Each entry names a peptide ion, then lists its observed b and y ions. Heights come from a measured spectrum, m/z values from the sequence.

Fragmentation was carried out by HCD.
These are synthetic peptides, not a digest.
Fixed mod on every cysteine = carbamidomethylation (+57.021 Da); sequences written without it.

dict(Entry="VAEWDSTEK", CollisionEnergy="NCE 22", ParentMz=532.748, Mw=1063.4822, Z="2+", data={147.1128: (4, "y1"), 171.1128: (100, "b2"), 276.1554: (3, "y2"), 300.1554: (30, "b3"), 377.2031: (3, "y3"), 383.1743: (1, "y6²⁺"), 447.6956: (23, "y7²⁺"), 464.2351: (11, "y4"), 483.2142: (9, "y8²⁺"), 486.2347: (5, "b4"), 579.2620: (21, "y5"), 601.2617: (2, "b5"), 688.2937: (1, "b6"), 765.3414: (41, "y6"), 789.3414: (1, "b7"), 894.3840: (75, "y7"), 918.3840: (1, "b8"), 965.4211: (32, "y8")})

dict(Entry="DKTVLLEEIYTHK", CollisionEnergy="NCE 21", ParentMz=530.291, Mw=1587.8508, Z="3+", data={147.1128: (9, "y1"), 244.1292: (17, "b2"), 274.6450: (3, "y4²⁺"), 331.1870: (9, "y5²⁺"), 335.7103: (5, "b6²⁺"), 345.1768: (4, "b3"), 385.2194: (12, "y3"), 395.7083: (16, "y6²⁺"), 400.2316: (9, "b7²⁺"), 444.2453: (10, "b4"), 460.2296: (18, "y7²⁺"), 464.7529: (10, "b8²⁺"), 516.7717: (16, "y8²⁺"), 521.2950: (16, "b9²⁺"), 548.2827: (47, "y4"), 557.3293: (34, "b5"), 573.3137: (14, "y9²⁺"), 602.8266: (3, "b10²⁺"), 622.8479: (13, "y10²⁺"), 661.3668: (26, "y5"), 670.4134: (23, "b6"), 673.3718: (100, "y11²⁺"), 721.8799: (7, "b12²⁺"), 790.4094: (30, "y6"), 799.4560: (15, "b7"), 919.4520: (20, "y7"), 928.4986: (24, "b8"), 1032.5360: (3, "y8"), 1041.5826: (5, "b9")})

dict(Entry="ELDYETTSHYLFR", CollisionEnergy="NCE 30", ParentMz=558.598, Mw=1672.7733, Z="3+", data={175.1190: (16, "y1"), 243.1339: (11, "b2"), 322.1874: (18, "y2"), 368.2005: (23, "y5²⁺"), 411.7165: (22, "y6²⁺"), 435.2714: (21, "y3"), 462.2403: (31, "y7²⁺"), 512.7642: (89, "y8²⁺"), 577.2855: (94, "y9²⁺"), 598.3348: (42, "y4"), 658.8171: (60, "y10²⁺"), 716.3306: (100, "y11²⁺"), 735.3937: (30, "y5"), 772.8726: (3, "y12²⁺"), 822.4257: (39, "y6"), 923.4734: (31, "y7"), 1024.5210: (30, "y8"), 1153.5636: (10, "y9")})

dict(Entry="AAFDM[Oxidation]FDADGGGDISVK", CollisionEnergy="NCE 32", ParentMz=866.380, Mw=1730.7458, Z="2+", data={143.0815: (19, "b2"), 147.1128: (31, "y1"), 246.1812: (8, "y2"), 290.1499: (8, "b3"), 333.2133: (61, "y3"), 405.1768: (24, "b4"), 446.2973: (38, "y4"), 552.2123: (18, "b5"), 561.3243: (5, "y5"), 618.3457: (5, "y6"), 664.2953: (6, "y13²⁺"), 675.3672: (17, "y7"), 732.3887: (74, "y8"), 814.3076: (6, "b7"), 847.4156: (63, "y9"), 918.4527: (72, "y10"), 1033.4796: (100, "y11"), 1180.5481: (88, "y12"), 1327.5835: (7, "y13"), 1442.6104: (17, "y14")})

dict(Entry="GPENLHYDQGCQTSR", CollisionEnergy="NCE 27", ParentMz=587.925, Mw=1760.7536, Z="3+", data={155.0815: (39, "b2"), 175.1190: (6, "y1"), 246.1323: (5, "y4²⁺"), 262.1510: (11, "y2"), 284.1241: (15, "b3"), 324.6586: (3, "b6²⁺"), 326.1476: (13, "y5²⁺"), 354.6583: (7, "y6²⁺"), 363.1987: (34, "y3"), 398.1670: (5, "b4"), 406.1903: (4, "b7²⁺"), 418.6876: (7, "y7²⁺"), 463.7038: (16, "b8²⁺"), 476.2011: (4, "y8²⁺"), 491.2572: (49, "y4"), 511.2511: (3, "b5"), 527.7331: (15, "b9²⁺"), 556.2438: (9, "b10²⁺"), 557.7327: (8, "y9²⁺"), 626.2622: (36, "y10²⁺"), 636.2591: (7, "b11²⁺"), 648.3100: (13, "b6"), 651.2879: (28, "y5"), 682.8042: (20, "y11²⁺"), 700.2884: (4, "b12²⁺"), 708.3093: (63, "y6"), 739.8257: (55, "y12²⁺"), 750.8123: (3, "b13²⁺"), 804.3470: (100, "y13²⁺"), 811.3734: (4, "b7"), 836.3679: (16, "y7"), 852.8734: (2, "y14²⁺"), 926.4003: (13, "b8"), 951.3949: (12, "y8"), 1054.4589: (7, "b9"), 1111.4803: (6, "b10"), 1114.4583: (12, "y9"), 1251.5171: (2, "y10"), 1271.5110: (2, "b11")})